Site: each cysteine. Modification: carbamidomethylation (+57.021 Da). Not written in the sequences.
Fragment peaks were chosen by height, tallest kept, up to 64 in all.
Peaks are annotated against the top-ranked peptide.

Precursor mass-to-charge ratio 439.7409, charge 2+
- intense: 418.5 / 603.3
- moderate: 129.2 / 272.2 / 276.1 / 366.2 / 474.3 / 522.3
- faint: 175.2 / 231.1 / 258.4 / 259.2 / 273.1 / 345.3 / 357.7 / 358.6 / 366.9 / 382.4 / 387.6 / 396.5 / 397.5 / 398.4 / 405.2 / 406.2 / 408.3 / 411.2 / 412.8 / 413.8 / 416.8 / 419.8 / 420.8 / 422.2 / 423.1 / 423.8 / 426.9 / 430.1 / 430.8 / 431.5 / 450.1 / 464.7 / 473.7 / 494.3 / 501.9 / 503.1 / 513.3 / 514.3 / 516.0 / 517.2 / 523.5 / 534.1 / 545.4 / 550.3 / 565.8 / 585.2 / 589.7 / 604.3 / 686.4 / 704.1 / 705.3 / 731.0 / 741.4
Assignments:
345.3: y3
474.3: y4
603.3: y5
366.2: y6²⁺
276.1: b2
405.2: b3
534.1: b4
704.1: b6
585.2: y5-H2O
259.2: b2-NH3
430.8: parent-H2O²⁺
406.2: b3 iso1
604.3: y5 iso1
705.3: b6 iso1
Top hit: FKEEGIR
Posterior probability: 0.95
Explained intensity: 46%
Cleavages seen: 5 of 6
Source protein: Proline--tRNA ligase (proS, A0A2T5I971)
Location: 53-59
Observed mass: 877.467 Da

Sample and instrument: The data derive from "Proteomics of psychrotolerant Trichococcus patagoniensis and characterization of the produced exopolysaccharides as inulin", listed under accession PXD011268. organism=Trichococcus patagoniensis. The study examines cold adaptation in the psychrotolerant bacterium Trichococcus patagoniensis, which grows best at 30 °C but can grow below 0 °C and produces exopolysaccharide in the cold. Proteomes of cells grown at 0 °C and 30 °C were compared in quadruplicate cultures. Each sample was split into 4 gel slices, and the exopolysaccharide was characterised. Sample conditions: strain: DSM 18806T; material: cells; treatment: growth at 30 °C; extract: French press lysate, in-gel tryptic digest; fraction: gel slice b. Digestion of the proteins employed trypsin. Spectra from LTQ Orbitrap, fragmentation method CID. MS2 resolution: low (0.5 m/z tolerance).